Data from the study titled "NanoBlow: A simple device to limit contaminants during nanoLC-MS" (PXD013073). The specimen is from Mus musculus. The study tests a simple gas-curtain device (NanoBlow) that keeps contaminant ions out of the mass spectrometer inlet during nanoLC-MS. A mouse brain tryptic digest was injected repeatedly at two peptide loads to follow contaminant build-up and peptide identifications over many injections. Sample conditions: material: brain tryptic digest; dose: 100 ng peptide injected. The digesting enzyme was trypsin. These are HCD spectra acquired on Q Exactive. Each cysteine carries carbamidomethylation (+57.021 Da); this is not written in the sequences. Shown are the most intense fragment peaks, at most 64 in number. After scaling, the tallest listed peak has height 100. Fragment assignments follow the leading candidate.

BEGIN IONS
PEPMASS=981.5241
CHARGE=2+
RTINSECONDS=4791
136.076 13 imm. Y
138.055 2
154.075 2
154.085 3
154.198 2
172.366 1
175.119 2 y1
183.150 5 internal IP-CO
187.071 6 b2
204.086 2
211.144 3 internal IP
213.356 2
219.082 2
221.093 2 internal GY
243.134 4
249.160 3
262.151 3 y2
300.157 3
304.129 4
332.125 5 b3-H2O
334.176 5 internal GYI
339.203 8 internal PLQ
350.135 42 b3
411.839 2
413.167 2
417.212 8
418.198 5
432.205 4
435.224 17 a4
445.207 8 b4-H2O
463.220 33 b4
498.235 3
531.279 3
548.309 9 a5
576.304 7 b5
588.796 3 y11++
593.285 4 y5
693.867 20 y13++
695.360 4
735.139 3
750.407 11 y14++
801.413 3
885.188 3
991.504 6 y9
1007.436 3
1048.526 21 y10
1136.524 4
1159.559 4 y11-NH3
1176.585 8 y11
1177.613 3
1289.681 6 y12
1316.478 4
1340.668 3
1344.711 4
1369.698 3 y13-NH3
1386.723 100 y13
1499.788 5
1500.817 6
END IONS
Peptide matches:
1. EGYIIPLQGPSLTTTESR (firm)
Molecular formula: C86H140N22O30
Mass error: +11.8 ppm
Intensity explained: 77%
Source protein: Lysosomal alpha-glucosidase (Gaa, P70699)
Taxon: Mus musculus
Observed mass: 1961.034 Da
Order not shown by the fragments: E1-G2, P10-T13, T14-E16